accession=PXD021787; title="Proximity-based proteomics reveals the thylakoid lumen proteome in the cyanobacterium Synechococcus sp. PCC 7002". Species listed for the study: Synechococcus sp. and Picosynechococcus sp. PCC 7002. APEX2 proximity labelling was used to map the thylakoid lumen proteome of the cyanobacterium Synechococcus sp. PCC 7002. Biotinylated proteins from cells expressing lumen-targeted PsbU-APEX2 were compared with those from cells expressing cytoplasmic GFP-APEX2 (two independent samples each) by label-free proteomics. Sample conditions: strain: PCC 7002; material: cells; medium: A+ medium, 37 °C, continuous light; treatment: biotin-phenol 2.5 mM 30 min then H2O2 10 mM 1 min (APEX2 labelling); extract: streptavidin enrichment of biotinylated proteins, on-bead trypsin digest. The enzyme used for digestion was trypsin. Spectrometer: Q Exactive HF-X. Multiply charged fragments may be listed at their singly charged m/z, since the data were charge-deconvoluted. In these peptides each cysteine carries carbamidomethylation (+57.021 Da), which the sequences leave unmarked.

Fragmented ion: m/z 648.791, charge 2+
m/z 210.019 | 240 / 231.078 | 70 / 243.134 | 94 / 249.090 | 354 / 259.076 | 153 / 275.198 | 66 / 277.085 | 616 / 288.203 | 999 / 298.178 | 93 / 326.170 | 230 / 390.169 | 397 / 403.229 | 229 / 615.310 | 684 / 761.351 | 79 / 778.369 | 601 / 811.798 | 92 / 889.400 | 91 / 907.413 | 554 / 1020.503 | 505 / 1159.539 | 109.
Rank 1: M(ox)ELEYPDDLR - confident, 99%
Calculated mass: 1295.5704 Da
Intensity explained: 89%
Bonds covered: 6 of 9
Source protein: Glycine cleavage system H protein (gcvH, B1XNI3)
Position in protein: 1-10
Fragment ions:
mz,ion
288.203,y2
403.229,y3
615.310,y5
778.369,y6
907.413,y7
1020.503,y8
277.085,b2
390.169,b3
761.351,y6-NH3
889.400,y7-H2O
259.076,b2-H2O
326.170,b3-CH4SO
249.090,a2
243.134,EL internal